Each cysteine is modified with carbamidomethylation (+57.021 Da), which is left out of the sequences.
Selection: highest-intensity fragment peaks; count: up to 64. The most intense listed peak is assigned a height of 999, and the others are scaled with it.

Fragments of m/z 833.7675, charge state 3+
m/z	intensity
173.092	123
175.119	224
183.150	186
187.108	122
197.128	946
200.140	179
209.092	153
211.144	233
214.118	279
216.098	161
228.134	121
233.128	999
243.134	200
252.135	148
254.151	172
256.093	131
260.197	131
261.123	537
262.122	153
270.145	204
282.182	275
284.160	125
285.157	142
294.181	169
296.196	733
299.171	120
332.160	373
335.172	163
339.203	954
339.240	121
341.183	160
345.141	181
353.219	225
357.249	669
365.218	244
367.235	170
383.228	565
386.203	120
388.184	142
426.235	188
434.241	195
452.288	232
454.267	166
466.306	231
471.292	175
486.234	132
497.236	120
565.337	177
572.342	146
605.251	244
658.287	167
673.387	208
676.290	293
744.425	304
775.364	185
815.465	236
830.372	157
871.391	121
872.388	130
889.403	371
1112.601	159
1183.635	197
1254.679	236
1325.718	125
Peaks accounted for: [(260.197, "y2"), (357.249, "y3"), (471.292, "y4"), (572.342, "y5"), (673.387, "y6"), (744.425, "y7"), (815.465, "y8"), (1112.601, "y11"), (1183.635, "y12"), (1254.679, "y13"), (1325.718, "y14"), (173.092, "b2"), (270.145, "b3"), (339.240, "y3-H2O"), (454.267, "y4-NH3"), (252.135, "b3-H2O"), (486.234, "b5-H2O"), (830.372, "b9-H2O"), (214.118, "AAA internal"), (256.093, "AN[Ammonia-loss]S internal"), (285.157, "AVN internal"), (299.171, "NIA internal"), (332.160, "PYA internal"), (345.141, "AGTD internal"), (388.184, "ATTN internal"), (426.235, "TNPL internal")]
First choice: ATPYAGTDAVNIAAAN[Ammonia-loss]SLAATTNPLK 0.70 / something else 0.30
Precursor neutral mass: 2498.281 Da

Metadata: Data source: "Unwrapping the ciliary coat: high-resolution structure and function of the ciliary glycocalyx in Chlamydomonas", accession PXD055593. The biological material was derived from Chlamydomonas reinhardtii. The study characterises the ciliary glycocalyx of Chlamydomonas reinhardtii, whose main component is the mucin-like glycoprotein FMG1B, using cryo-EM, cryo-ET and proteomics, and compares wild type with fmg1b and fmg1a-fmg1b mutants. The runs deposited here are in-source CID LC-MS/MS analyses of isolated cilia from the wild-type strain, used to identify N-glycosites of FMG1B. The sample: strain: M32; genotype: wild type; material: isolated cilia. Digestion of the proteins employed trypsin. Data were collected with HCD fragmentation on Q Exactive HF.